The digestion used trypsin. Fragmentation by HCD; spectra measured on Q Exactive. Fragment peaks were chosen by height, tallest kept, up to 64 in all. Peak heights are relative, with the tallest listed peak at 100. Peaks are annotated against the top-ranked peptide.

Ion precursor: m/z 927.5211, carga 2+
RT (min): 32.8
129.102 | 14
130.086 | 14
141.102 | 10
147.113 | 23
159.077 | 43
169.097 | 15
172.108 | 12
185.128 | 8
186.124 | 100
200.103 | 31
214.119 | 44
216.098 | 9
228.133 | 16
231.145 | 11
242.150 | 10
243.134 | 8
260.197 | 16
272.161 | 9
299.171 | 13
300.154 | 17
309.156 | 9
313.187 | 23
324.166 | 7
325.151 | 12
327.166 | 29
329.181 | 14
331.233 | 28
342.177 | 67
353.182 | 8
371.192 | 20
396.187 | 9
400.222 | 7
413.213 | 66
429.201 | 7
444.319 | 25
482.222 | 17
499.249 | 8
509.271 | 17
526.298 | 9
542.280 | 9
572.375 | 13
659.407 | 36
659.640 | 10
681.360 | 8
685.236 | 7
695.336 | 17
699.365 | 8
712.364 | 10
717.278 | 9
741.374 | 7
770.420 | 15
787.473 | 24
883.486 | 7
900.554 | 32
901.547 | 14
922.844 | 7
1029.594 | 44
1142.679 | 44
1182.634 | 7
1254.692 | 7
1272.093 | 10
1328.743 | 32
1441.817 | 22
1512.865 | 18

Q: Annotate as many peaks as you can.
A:
129.102: y1-H2O
130.086: y1-NH3
147.113: y1
172.108: internal QA-CO
185.128: internal AL
186.124: a2
200.103: internal QA
214.119: b2
216.098: internal QS
228.133: internal VQ
242.150: internal LQ
243.134: internal IE
260.197: y2
272.161: internal LE(cam)-CO
299.171: internal VQA
300.154: internal LE(cam)
313.187: internal QAL
324.166: b3-H2O
325.151: b3-NH3
329.181: internal LQS
331.233: y3
342.177: b3
353.182: internal ALE(cam)-H2O
371.192: internal ALE(cam)
396.187: b4-NH3
400.222: internal SQLA
413.213: b4
429.201: internal E(cam)IE
444.319: y4
499.249: internal QALE(cam)
509.271: b5-NH3
526.298: b5
542.280: internal LE(cam)IE
572.375: y5
659.407: y6
695.336: b6-NH3
712.364: b6
787.473: y7
900.554: y8
1029.594: y9
1142.679: y10
1328.743: y11
1441.817: y12
1512.865: y13

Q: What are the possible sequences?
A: NVQALE(cam)IELQSQLALK
Chance of being right: 0.90

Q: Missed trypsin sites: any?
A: Missed sites: 0.

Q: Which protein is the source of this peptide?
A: Keratin, type I cytoskeletal 10 (KRT10, P13645, Homo sapiens), residues 371 to 386.

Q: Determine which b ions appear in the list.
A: b2, b3, b4, b5 and b6.